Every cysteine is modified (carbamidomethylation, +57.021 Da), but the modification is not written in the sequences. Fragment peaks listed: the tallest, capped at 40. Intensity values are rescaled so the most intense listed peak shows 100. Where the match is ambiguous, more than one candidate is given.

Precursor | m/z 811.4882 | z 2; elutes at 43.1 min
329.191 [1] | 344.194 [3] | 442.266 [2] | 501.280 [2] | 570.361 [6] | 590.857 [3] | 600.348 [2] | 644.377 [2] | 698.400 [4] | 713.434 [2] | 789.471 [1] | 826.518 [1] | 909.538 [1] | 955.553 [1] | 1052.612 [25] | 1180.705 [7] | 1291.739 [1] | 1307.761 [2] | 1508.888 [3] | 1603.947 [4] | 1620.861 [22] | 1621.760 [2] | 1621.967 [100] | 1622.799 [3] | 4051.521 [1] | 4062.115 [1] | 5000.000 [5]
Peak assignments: 329.191 -> y3; 501.280 -> y5; 600.348 -> y6; 713.434 -> y7; 826.518 -> y8; 955.553 -> y9; 1052.612 -> y10; 1180.705 -> y11; 590.857 -> y11^2; 698.400 -> y13^2; 1508.888 -> y14; 442.266 -> b4; 570.361 -> b5; 909.538 -> b8; 1291.739 -> y12-17; 1621.967 -> precursor; 344.194 -> internal SQK
Suggested sequence: LLSQKPEIIVATPGR
Confidence: 0.99
Alternative assignments: -
Modified residues: none; Chemical formula: C73H128N20O21; Intensity explained: 79%; Backbone bonds with an ion: 10 of 14; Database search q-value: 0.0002; Neutral mass: 1620.962 Da; Residues whose order the peaks leave open: S3-Q4, A11-T12, P13-R15

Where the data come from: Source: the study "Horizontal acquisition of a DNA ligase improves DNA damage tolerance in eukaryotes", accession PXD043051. In terms of species, the sample is from Adineta vaga. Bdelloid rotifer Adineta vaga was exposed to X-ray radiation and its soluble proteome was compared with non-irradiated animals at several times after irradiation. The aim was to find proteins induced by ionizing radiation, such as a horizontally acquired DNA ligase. The sample: material: whole animal soluble protein extract. Proteolysis: trypsin. Spectrometer: timsTOF Pro.